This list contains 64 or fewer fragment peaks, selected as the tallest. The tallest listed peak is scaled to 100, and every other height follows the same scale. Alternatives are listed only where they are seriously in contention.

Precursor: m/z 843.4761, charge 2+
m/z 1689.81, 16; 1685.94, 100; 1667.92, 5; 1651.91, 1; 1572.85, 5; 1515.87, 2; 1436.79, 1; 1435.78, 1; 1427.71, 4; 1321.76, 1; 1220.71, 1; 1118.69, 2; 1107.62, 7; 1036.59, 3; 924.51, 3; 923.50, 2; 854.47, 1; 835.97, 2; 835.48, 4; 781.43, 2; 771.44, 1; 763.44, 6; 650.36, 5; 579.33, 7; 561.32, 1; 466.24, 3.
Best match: LHNTIALAALVYC(+57.02)VK (0.99)
Formula: C77H128N20O20S
Calculated monoisotopic mass: 1684.9334 Da
Precursor error: +2.5 ppm
Explained intensity: 79%
Cleavages seen: 8 of 14
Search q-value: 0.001
Observed mass: 1684.938 Da
Peak identities:
m/z 1689.81, 16 ?; 1685.94, 100 precursor; 1667.92, 5 ?; 1651.91, 1 ?; 1572.85, 5 y14; 1515.87, 2 ?; 1436.79, 1 y13 isotope; 1435.78, 1 y13; 1427.71, 4 ?; 1321.76, 1 y12; 1220.71, 1 y11; 1118.69, 2 ?; 1107.62, 7 y10; 1036.59, 3 y9; 924.51, 3 ?; 923.50, 2 y8; 854.47, 1 ?; 835.97, 2 ?; 835.48, 4 ?; 781.43, 2 y6; 771.44, 1 ?; 763.44, 6 b7; 650.36, 5 b6; 579.33, 7 b5; 561.32, 1 b5-18; 466.24, 3 b4.

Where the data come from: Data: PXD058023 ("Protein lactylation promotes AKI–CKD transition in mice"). The material is from Mus musculus. Cleavage enzyme: trypsin. The measurements were made on timsTOF Pro. Charge deconvolution was applied to those fragments whose charge was readable.